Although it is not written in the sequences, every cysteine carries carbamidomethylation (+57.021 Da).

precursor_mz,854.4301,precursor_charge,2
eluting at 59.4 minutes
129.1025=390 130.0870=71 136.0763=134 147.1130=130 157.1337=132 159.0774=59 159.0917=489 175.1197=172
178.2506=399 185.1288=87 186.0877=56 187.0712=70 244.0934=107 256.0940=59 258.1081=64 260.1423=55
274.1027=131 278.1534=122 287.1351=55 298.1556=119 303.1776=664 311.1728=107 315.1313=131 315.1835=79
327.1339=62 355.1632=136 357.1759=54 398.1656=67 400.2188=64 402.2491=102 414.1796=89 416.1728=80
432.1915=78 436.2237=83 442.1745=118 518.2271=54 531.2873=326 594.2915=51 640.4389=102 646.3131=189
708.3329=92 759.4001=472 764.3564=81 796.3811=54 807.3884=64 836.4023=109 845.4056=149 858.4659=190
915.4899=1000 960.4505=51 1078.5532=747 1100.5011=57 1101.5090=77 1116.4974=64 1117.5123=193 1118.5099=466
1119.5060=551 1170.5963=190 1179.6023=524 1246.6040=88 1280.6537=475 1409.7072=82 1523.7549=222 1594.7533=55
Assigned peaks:
imm Y 136.0763
a2 157.1337
internal GE-28 159.0774
y1 175.1197
b2 185.1288
internal AGG 186.0877
internal GE 187.0712
internal GGE 244.0934
internal EQ 258.1081
internal AGGE 315.1313
internal EQV 357.1759
y3 402.2491
y4 531.2873
y5 646.3131
y6 759.4001
y7 858.4659
y8 915.4899
y9 1078.5532
y10 1179.6023
y11 1280.6537
y12 1409.7072
y14 1523.7549
y15 1594.7533
Potential peptides: {"IAGGETTYGVLDEQVR": "secure, 99%"}
Elemental formula: C73H118N20O27; Precursor mass error: -1.1 ppm; Intensity explained: 47%; Cleavages seen: 13 of 15; Observed mass: 1706.846 Da; Cleavage: one end was not made by the enzyme; Order not shown by the fragments: Q14-V15

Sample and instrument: Organism of origin: Moorella thermoacetica ATCC 39073. Proteomics of the Moorella thermoacetica-CdS photosynthetic biohybrid system, aiming to clarify electron transport, CO2 fixation and energy production. Protein digestion was performed with trypsin. Fragmentation by HCD; spectra measured on Orbitrap Fusion Lumos.